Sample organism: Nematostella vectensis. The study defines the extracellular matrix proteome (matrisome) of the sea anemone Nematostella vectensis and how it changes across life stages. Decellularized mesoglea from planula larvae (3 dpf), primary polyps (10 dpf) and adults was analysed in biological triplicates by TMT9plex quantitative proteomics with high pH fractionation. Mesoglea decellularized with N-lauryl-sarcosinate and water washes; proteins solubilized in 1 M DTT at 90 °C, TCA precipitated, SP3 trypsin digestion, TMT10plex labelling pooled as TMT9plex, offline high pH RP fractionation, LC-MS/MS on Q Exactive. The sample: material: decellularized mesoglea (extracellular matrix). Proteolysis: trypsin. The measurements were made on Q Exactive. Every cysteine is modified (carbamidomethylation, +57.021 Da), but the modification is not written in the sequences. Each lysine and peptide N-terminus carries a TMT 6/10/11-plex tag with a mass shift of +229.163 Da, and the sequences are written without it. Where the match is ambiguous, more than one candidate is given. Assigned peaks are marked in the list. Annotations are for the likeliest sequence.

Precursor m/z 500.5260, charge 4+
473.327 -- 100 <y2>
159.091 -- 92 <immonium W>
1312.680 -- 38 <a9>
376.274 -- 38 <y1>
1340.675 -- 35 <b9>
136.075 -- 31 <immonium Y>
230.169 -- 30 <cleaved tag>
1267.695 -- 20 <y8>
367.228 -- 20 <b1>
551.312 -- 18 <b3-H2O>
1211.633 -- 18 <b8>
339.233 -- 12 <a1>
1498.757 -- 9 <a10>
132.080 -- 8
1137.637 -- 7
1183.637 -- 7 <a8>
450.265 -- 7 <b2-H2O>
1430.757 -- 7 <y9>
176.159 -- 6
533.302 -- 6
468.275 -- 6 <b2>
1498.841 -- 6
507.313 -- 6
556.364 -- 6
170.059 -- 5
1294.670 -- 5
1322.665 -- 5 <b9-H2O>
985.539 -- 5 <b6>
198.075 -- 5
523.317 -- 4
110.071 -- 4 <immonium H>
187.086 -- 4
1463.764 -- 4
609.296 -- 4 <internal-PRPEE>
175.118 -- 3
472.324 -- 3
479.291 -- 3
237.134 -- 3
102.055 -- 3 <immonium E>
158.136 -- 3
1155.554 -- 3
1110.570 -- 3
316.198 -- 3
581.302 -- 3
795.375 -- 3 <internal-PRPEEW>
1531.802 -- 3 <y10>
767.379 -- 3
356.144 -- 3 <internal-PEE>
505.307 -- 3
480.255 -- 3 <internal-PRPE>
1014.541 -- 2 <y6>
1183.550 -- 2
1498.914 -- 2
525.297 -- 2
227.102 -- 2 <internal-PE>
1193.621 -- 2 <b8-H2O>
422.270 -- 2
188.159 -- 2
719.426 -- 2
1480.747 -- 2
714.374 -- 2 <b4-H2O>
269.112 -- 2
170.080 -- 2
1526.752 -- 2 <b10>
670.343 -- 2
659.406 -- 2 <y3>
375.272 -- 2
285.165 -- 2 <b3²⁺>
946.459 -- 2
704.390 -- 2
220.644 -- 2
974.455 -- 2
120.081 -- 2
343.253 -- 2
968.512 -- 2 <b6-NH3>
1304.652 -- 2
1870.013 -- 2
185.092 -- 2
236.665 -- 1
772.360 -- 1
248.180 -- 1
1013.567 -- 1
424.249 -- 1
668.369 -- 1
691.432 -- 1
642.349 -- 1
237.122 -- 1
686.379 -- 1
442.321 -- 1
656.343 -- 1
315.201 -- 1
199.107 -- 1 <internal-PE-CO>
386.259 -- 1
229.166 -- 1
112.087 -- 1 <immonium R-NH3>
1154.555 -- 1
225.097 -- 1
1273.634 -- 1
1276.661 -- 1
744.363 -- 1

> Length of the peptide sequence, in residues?
Residue count: 12.

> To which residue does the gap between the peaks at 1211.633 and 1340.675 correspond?
The interval measures 129.042 and matches glutamate (E), residue mass 129.043.

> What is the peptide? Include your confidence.
HTTYPRPEEWPK - 0.99

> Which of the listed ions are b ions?
b1, b2, b3, b6, b8, b9 and b10.